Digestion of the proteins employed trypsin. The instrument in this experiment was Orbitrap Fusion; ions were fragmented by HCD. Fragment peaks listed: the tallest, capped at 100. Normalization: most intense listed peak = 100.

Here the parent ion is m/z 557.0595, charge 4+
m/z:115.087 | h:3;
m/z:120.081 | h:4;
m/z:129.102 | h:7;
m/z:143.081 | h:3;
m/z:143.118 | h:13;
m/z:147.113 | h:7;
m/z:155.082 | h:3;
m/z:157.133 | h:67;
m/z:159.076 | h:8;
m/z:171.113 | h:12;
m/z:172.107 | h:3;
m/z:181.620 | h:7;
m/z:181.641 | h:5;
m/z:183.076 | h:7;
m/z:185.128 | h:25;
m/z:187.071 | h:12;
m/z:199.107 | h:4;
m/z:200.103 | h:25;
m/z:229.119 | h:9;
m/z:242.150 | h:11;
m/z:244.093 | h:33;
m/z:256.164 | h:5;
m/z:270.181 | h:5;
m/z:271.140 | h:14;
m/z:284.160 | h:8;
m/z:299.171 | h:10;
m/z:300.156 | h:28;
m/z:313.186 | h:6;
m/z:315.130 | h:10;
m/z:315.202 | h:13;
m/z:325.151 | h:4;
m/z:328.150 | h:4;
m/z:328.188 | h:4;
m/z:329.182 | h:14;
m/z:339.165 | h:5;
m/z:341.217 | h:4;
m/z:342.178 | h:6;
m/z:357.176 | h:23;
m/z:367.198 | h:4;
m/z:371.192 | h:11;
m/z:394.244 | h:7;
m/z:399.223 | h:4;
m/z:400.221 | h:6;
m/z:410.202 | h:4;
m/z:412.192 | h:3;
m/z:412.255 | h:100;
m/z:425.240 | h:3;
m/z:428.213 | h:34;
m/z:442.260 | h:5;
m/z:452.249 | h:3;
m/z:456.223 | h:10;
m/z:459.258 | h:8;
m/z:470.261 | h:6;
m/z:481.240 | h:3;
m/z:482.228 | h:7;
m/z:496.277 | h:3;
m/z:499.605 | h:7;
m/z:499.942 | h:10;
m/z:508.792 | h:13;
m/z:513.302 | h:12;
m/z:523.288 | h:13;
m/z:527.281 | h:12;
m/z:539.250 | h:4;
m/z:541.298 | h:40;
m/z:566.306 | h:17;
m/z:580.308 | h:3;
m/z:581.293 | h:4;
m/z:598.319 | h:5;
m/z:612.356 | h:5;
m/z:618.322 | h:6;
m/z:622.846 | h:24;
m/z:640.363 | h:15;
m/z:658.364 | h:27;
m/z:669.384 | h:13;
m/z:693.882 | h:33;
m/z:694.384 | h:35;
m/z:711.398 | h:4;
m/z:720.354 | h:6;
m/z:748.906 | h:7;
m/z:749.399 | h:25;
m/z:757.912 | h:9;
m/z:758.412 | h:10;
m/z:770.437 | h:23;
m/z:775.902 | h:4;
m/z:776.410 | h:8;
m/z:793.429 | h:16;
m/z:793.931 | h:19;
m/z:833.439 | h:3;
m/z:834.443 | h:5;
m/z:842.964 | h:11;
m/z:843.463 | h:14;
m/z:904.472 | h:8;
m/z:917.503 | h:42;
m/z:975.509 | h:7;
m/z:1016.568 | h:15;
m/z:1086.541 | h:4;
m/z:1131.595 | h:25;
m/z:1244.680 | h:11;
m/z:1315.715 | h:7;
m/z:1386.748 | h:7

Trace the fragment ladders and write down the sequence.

The uncharged mass of the precursor at m/z 557.0595 (4+) is 2224.209 Da.

The y ladder begins at 19.018 (water plus a proton) and is read from the C-terminus:
y1 147.113: +128.095 = K
y3 315.202: +168.089 = a gap, perhaps A + P
y4 412.255: +97.053 = P
y6 669.384: +257.129 = a gap, perhaps A + W, or E + K, or R + T
y7 770.437: +101.053 = T
y8 917.503: +147.066 = F
y9 1016.568: +99.065 = V
y10 1131.595: +115.027 = D
y11 1244.680: +113.085 = L/I
y12 1315.715: +71.035 = A
y13 1386.748: +71.033 = A
From the end of the y ladder to the whole peptide (MH+): 838.47 = residues not identified by this step

The b ions, taken from the N-terminus, build up from a proton (1.007):
b2 185.128: +184.121 = a gap, perhaps A + L/I
b3 300.156: +115.028 = D
b4 371.192: +71.036 = A
b5 428.213: +57.021 = G
b6 541.298: +113.085 = L/I
b7 640.363: +99.065 = V
b8 711.398: +71.035 = A

Given the precursor mass, the b ion at 711.398 and the y ion at 1386.748 break bonds that are 128.08 apart: Q

Reading, N- to C-terminus: [184.121]DAGLVAQAALDVFT[257.129]P[168.089]K (unresolved stretches are given as masses). Leu and Ile weigh the same, so both are written L.

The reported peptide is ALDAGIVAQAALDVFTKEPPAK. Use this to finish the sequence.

The gap of 184.121 is AL, calculated 184.121.
The gap of 257.129 is KE, calculated 257.138.
The gap of 168.089 is PA, calculated 168.090.
The peptide's calculated mass is 2224.210 Da.

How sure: 99%
Annotated peaks: 412.255 -> y4 | 157.133 -> a2 | 917.503 -> y8 | 541.298 -> b6 | 694.384 -> y13++ 13C | 428.213 -> b5 | 244.093 -> int. DAG | 693.882 -> y13++ | 300.156 -> b3 | 658.364 -> y12++ | 749.399 -> y14-NH3++ | 185.128 -> b2 | 1131.595 -> y10 | 200.103 -> int. AQ | 622.846 -> y11++ | 770.437 -> y7 | 357.176 -> int. LDAG | 793.931 -> y15++ 13C | 566.306 -> y10++ | 793.429 -> y15++ | 640.363 -> b7 | 1016.568 -> y9 | 843.463 -> b17++ 13C | 271.140 -> int. AQA | 508.792 -> y9++ | 669.384 -> y6 | 523.288 -> b6-H2O | 315.202 -> y3 | 143.118 -> int. GI-CO | 171.113 -> int. GI | 513.302 -> a6 | 187.071 -> int. DA | 242.150 -> int. AGI | 842.964 -> b17++ | 371.192 -> b4 | 1244.680 -> y11 | 758.412 -> y14++ 13C | 299.171 -> int. VAQ | 229.119 -> int. LD | 757.912 -> y14++ | 159.076 -> int. DA-CO | 459.258 -> y8++ | 129.102 -> y1-H2O | 1315.715 -> y12 | 394.244 -> y4-H2O | 147.113 -> y1 | 748.906 -> y14-H2O++ | 1386.748 -> y13 | 342.178 -> int. AQAA | 400.221 -> a5 | 834.443 -> b17-NH3++ | 256.164 -> int. AAL | 270.181 -> int. GIV | 711.398 -> b8 | 399.223 -> int. ALDV | 341.217 -> int. AGIV | 410.202 -> b5-H2O | 120.081 -> F immonium | 328.188 -> int. LDV | 115.087 -> int. AA-CO | 143.081 -> int. AA | 452.249 -> int. KEPP | 172.107 -> int. AQ-CO